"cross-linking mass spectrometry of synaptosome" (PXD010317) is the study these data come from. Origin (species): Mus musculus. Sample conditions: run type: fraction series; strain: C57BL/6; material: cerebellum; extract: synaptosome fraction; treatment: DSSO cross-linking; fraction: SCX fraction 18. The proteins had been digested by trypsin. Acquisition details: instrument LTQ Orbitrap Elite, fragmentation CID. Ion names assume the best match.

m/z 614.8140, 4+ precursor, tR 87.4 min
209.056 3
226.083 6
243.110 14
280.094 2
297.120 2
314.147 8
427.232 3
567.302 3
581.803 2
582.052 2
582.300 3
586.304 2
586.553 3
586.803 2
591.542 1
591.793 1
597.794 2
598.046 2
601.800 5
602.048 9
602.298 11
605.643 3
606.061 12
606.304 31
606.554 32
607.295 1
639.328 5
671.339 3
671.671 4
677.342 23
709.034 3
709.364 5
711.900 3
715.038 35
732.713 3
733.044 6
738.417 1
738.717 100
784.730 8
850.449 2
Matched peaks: 711.900 [y13²⁺], 850.449 [y15²⁺ +NY], 567.302 [y15³⁺], 605.643 [y16³⁺ +D], 639.328 [y17³⁺ +T], 677.342 [y18³⁺ +N], 715.038 [y19³⁺ +L], 738.717 [y20³⁺ +A], 586.304 [y21⁴⁺ +Q], 243.110 [b2 +NQ], 314.147 [b3 +A], 427.232 [b4 +L], 226.083 [b2-NH3], 297.120 [b3-NH3], 586.553 [y21⁴⁺+i], 586.803 [y21⁴⁺+2i]
Peptide call: NQALNTDNYGHDLASVQALQRK
Certainty: fairly high
Next best: n/a
Calculated mass: 2455.2204 Da | Error: +2.6 ppm | Backbone bonds with an ion: 8 of 21 | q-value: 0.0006 | Species: Mus musculus